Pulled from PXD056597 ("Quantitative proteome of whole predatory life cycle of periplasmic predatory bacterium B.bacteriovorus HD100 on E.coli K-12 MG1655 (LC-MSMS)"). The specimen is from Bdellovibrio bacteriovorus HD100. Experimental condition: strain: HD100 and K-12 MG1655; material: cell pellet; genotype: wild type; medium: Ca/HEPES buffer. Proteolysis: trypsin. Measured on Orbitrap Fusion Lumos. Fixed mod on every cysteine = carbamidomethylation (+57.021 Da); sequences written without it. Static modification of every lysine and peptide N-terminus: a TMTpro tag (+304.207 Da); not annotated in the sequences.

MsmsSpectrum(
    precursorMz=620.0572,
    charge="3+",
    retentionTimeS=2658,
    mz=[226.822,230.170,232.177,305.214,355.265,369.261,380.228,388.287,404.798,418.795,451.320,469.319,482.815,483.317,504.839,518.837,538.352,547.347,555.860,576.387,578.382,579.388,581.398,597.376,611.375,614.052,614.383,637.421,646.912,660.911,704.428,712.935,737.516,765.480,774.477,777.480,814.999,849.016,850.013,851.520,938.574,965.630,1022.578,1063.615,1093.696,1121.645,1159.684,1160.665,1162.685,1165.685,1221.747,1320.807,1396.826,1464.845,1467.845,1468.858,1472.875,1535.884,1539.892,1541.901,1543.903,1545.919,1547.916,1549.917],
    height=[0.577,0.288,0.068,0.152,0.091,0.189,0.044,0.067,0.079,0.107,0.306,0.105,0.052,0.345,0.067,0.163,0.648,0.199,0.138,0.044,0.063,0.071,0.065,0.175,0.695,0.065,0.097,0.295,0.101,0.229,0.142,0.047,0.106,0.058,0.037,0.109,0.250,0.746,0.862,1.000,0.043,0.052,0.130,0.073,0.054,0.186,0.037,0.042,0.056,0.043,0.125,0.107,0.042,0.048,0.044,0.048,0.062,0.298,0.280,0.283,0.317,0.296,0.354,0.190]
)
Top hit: KVEAGQVSK, 99%
Formula: C64[13C]21H147N15[15N]6O23 | Calculated monoisotopic mass: 1857.1505 Da | Mass error: -0.4 ppm | Explained intensity: 37% | Bonds covered: 8 of 8 | Residues whose order the peaks leave open: none
Peaks accounted for: 305.21 [tag ion] | 369.26 [b1^2] | 418.80 [b2^2] | 451.32 [y1] | 483.32 [b3^2] | 518.84 [b4^2] | 538.35 [y2] | 547.35 [b5^2] | 611.38 [b6^2] | 614.05 [precursor-H2O^3] | 614.38 [precursor-NH3^3] | 637.42 [y3] | 660.91 [b7^2] | 704.43 [b8^2] | 737.52 [b1] | 765.48 [y4] | 965.63 [b3] | 1022.58 [y7] | 1093.70 [b5] | 1121.65 [y8] | 1221.75 [b6] | 1320.81 [b7]